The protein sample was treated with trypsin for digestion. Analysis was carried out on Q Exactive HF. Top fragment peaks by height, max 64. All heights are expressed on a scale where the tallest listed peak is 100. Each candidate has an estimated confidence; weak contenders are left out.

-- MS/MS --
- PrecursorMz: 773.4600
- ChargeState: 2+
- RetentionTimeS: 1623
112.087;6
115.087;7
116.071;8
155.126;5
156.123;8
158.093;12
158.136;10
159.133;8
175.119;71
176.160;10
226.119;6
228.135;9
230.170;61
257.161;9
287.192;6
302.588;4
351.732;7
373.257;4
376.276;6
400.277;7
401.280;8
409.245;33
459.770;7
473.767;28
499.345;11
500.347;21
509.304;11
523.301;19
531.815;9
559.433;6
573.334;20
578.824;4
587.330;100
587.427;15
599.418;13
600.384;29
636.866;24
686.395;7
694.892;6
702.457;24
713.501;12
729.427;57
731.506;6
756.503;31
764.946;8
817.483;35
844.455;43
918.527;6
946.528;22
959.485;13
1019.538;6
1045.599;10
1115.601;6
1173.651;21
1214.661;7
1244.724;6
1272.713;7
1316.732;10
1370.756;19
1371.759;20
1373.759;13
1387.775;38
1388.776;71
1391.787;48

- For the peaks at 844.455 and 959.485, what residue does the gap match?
  The observed gap, 115.030, agrees with the residue mass of aspartate (D), 115.027.

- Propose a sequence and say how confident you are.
  (+229.16)-K(+229.16)DDEVQVVR, 0.99

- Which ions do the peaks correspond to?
  112.087 is immonium R-NH3, 158.093 is y1-NH3, 175.119 is y1, 228.135 is int. VQ, 230.170 is intact tag, 257.161 is y2-NH3, 373.257 is y3, 473.767 is b4²⁺, 523.301 is b5²⁺, 559.433 is a1, 587.330 is b6²⁺, 587.427 is b1, 600.384 is y5, 636.866 is b7²⁺, 686.395 is b8²⁺, 702.457 is b2, 729.427 is y6, 764.946 is precursor-NH3²⁺, 817.483 is b3, 844.455 is y7, 918.527 is a4, 946.528 is b4, 959.485 is y8, 1045.599 is b5, 1173.651 is b6, 1244.724 is a7, 1272.713 is b7